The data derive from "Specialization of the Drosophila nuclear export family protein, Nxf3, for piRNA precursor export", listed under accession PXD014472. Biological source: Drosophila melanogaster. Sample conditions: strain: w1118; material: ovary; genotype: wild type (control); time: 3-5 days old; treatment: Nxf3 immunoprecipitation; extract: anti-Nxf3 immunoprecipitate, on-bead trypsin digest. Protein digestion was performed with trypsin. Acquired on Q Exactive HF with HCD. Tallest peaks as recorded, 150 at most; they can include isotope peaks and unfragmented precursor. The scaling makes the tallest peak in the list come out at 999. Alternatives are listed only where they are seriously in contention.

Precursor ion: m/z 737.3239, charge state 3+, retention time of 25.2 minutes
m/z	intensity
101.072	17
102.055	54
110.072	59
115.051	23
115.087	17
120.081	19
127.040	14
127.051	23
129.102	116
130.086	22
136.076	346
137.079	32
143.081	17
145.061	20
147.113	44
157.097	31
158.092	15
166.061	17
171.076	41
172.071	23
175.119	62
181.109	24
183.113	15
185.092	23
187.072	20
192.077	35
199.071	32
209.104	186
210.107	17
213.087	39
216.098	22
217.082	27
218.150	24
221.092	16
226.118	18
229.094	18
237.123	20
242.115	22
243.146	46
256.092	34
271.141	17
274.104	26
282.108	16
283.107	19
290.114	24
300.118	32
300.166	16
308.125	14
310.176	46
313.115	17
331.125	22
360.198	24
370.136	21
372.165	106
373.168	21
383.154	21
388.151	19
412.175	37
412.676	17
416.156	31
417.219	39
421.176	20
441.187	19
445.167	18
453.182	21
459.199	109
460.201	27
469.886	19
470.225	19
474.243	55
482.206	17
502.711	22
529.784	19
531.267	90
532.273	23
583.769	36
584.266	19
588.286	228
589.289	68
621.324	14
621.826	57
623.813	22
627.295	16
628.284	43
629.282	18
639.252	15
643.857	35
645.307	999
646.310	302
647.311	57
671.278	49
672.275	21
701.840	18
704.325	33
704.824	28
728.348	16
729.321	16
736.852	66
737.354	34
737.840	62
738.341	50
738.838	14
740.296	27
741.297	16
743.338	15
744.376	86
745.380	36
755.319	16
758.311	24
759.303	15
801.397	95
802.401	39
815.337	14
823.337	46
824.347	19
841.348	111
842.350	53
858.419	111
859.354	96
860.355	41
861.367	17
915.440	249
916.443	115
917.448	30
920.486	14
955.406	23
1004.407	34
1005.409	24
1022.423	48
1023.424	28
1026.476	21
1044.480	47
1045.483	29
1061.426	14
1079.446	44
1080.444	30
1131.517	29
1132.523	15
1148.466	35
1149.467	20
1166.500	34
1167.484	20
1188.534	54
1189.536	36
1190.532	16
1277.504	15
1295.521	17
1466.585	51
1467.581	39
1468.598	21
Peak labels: 102.06 [Imm-E] | 110.07 [Imm-H] | 115.05 [internal GG] | 127.05 [internal GS-H2O] | 129.10 [internal GV-CO] | 136.08 [Imm-Y] | 137.08 [Imm-Y 13C] | 145.06 [internal GS] | 157.10 [internal GV] | 158.09 [y1-NH3] | 172.07 [internal GGG] | 175.12 [y1] | 181.11 [a2] | 185.09 [internal SP] | 187.07 [internal EG] | 199.07 [internal SE-H2O] | 209.10 [b2] | 210.11 [b2 13C] | 213.09 [internal PD] | 217.08 [internal SE] | 221.09 [internal YG] | 229.09 [internal GGGG] | 256.09 [internal GSE-H2O] | 271.14 [internal GGGV] | 274.10 [internal GSE] | 282.11 [internal SPD-H2O] | 290.11 [internal YGS-H2O] | 300.12 [internal SPD] | 308.13 [internal YGS] | 331.13 [internal GSEG] | 360.20 [y4] | 372.17 [b3] | 373.17 [b3 13C] | 417.22 [y5] | 421.18 [b8-H2O²⁺] | 441.19 [b4-H2O] | 459.20 [b4] | 460.20 [b4 13C] | 474.24 [y6] | 502.71 [b9-H2O²⁺] | 531.27 [y7] | 532.27 [y7 13C] | 588.29 [y8] | 589.29 [y8 13C] | 628.28 [y9-NH3] | 629.28 [y9-NH3 13C] | 639.25 [b12-H2O²⁺] | 645.31 [y9] | 646.31 [y9 13C] | 647.31 [y9 13C2] | 671.28 [b6] | 740.30 [b7-H2O] | 741.30 [b7-H2O 13C] | 744.38 [y10] | 745.38 [y10 13C] | 758.31 [b7] | 801.40 [y11] | 802.40 [y11 13C] | 841.35 [b8-H2O] | 842.35 [b8-H2O 13C] | 858.42 [y12] | 859.35 [b8] | 860.36 [b8 13C] | 915.44 [y13] | 916.44 [y13 13C] | 917.45 [y13 13C2] | 1004.41 [b9-H2O] | 1005.41 [b9-H2O 13C] | 1022.42 [b9] | 1023.42 [b9 13C] | 1026.48 [y14-H2O] | 1044.48 [y14] | 1045.48 [y14 13C] | 1061.43 [b10-H2O] | 1079.45 [b10] | 1080.44 [b10 13C] | 1131.52 [y15] | 1132.52 [y15 13C] | 1148.47 [b11-H2O] | 1149.47 [b11-H2O 13C] | 1188.53 [y16] | 1189.54 [y16 13C] | 1190.53 [y16 13C2] | 1277.50 [b12-H2O] | 1295.52 [b12] | 1466.59 [b15] | 1467.58 [b15 13C]
Candidate sequences:
* AHYSPDSTYGSEGGGVGGGGGGGAR (prob. 0.99)
Chemical formula: C90H132N30O36 | Monoisotopic mass: 2208.9421 Da | Precursor error: +3.5 ppm | Explained intensity: 78% | Bonds covered: 20 of 24 | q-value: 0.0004 | Protein match: Protein bicaudal C (BicC, Q24009) | Precursor neutral mass: 2208.950 Da | Order not shown by the fragments: A1-H2, P5-D6, G22-A24